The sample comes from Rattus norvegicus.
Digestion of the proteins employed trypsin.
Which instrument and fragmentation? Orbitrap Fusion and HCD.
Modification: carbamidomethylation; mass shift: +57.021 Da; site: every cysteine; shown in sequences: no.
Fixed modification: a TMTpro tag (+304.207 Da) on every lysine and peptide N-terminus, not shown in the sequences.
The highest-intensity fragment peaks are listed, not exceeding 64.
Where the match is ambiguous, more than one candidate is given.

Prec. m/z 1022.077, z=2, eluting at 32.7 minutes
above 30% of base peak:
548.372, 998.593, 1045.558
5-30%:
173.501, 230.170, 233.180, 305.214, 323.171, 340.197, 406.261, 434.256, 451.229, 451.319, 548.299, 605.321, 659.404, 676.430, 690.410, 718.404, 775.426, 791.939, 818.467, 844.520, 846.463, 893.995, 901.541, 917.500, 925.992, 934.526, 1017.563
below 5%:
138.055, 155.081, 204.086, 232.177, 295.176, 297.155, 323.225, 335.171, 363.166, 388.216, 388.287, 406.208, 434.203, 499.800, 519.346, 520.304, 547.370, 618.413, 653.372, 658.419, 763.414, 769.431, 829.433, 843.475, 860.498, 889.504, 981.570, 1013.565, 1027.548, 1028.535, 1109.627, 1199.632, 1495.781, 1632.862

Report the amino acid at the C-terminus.
K (lysine).

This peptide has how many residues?
It contains 15 residues.

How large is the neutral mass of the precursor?
Using (m/z − 1.00728) × 2, the mass is 2042.139 Da.

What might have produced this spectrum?
ENGLGAAQPGPAQPK
P(correct): 99%
Also possible: none found

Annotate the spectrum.
155.08 int(PG), 297.16 int(AQP), 305.21 tag ion, 323.17 int(PGPA), 406.26 a(1), 434.26 b(1), 451.23 int(PGPAQ), 451.32 y(1), 499.80 y(7) 2+, 520.30 a(2), 548.30 b(2), 548.37 y(2), 605.32 b(3), 658.42 y(3)-H2O, 659.40 y(3)-NH3, 676.43 y(3), 690.41 a(4), 718.40 b(4), 775.43 b(5), 818.47 a(6), 829.43 b(6)-NH3, 844.52 y(5), 846.46 b(6), 889.50 a(7), 901.54 y(6), 917.50 b(7), 981.57 y(7)-NH3, 998.59 y(7), 1013.57 p-NH3 2+, 1017.56 a(8), 1027.55 b(8)-H2O, 1028.54 b(8)-NH3, 1045.56 b(8), 1109.63 y(8)-NH3, 1199.63 b(10), 1495.78 b(13)